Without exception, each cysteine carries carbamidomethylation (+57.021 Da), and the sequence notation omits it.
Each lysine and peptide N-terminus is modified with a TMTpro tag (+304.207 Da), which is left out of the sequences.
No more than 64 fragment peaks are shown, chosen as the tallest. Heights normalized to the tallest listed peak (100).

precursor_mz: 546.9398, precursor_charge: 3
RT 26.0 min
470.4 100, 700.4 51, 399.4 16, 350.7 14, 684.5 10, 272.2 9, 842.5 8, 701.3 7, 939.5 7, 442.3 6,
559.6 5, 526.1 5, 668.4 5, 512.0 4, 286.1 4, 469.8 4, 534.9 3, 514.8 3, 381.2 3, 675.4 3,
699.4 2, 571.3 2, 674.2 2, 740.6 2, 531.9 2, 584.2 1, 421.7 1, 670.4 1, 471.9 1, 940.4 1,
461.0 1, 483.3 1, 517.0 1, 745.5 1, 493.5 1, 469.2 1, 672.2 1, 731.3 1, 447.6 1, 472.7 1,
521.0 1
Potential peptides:
1. HEEPPADSAEPR	0.99
Error: +0.3 ppm
Intensity explained: 81%
Bond coverage: 5 of 11
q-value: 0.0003
Observed mass: 1637.798 Da
Annotated peaks:
470.4 100 <y9(2+)>, 700.4 51 <b3>, 399.4 16 <b4(2+)>, 350.7 14 <b3(2+)>, 684.5 10 <b10(2+)>, 272.2 9 <y2>, 842.5 8 <y8>, 701.3 7 <b3 isotope>, 939.5 7 <y9>, 442.3 6 <b1>,
559.6 5 <?>, 526.1 5 <?>, 668.4 5 <?>, 512.0 4 <?>, 286.1 4 <b2(2+)>, 469.8 4 <?>, 534.9 3 <y10(2+)>, 514.8 3 <?>, 381.2 3 <?>, 675.4 3 <b10-H2O(2+)>,
699.4 2 <?>, 571.3 2 <?>, 674.2 2 <?>, 740.6 2 <?>, 531.9 2 <?>, 584.2 1 <?>, 421.7 1 <?>, 670.4 1 <?>, 471.9 1 <?>, 940.4 1 <y9 isotope>,
461.0 1 <?>, 483.3 1 <?>, 517.0 1 <?>, 745.5 1 <?>, 493.5 1 <?>, 469.2 1 <?>, 672.2 1 <?>, 731.3 1 <?>, 447.6 1 <?>, 472.7 1 <?>,
521.0 1 <?>

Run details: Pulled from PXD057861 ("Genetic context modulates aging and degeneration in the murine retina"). organism=Mus musculus. Sample details: material: retina; mixed conditions: nine mouse strains at 4, 12 and 18 months, both sexes, plus pooled carrier channel. Proteolytic enzyme: trypsin. Instrument = Orbitrap Eclipse; fragmentation = CID. MS2 resolution: low (0.5 m/z tolerance).